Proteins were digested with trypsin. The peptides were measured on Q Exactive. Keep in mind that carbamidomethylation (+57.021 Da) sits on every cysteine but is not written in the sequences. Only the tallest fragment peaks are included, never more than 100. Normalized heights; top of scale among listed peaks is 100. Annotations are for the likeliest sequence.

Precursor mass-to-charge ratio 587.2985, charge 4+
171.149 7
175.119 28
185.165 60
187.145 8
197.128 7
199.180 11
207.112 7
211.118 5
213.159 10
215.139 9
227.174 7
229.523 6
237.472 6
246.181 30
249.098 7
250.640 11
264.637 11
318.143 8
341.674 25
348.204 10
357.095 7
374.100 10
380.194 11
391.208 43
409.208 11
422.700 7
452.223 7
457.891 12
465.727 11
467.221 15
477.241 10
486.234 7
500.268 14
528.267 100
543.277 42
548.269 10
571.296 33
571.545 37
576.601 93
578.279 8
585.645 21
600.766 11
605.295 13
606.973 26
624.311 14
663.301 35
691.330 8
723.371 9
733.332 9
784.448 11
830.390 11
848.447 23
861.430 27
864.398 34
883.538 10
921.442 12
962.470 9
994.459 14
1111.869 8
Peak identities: y2 = 246.181, y7 = 848.447, y15²⁺ = 861.430, y16³⁺ = 606.973, b3 = 391.208, b4 = 528.267, b4²⁺ = 264.637, b6²⁺ = 341.674, b12³⁺ = 467.221, b15²⁺ = 864.398, b15³⁺ = 576.601, b17²⁺ = 994.459, b17³⁺ = 663.301, b12-H2O²⁺ = 691.330, a2 = 207.112, parent-CH4SO⁴⁺ = 571.296, int(LV-CO) = 185.165, int(LV) = 213.159, int(PGY) = 318.143, int(THVN) = 452.223, parent-CH4SO⁴⁺ iso1 = 571.545
Possible peptides:
1) SFRHPGYSTQTHVNDLM(ox)LVK - 90%
Elemental formula: C103H160N30O31S
Calculated monoisotopic mass: 2345.1586 Da